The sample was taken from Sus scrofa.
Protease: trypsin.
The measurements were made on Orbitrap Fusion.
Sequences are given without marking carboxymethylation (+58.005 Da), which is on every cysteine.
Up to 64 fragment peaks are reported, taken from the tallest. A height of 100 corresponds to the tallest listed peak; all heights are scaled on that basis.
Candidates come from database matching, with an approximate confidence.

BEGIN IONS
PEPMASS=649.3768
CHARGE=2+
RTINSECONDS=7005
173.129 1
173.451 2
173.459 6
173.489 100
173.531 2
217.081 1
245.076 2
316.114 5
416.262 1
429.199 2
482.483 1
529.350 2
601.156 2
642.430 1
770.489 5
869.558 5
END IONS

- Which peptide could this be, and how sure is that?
  DEALVQLLLQR
Estimated confidence: very high

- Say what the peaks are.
  416.262 y3; 529.350 y4; 642.430 y5; 770.489 y6; 869.558 y7; 245.076 b2; 316.114 b3; 429.199 b4; 217.081 a2

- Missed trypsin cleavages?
  None present.

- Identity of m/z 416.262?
  mz=416.262; ion=y3; description=the last 3 residues (LQR), charge 1+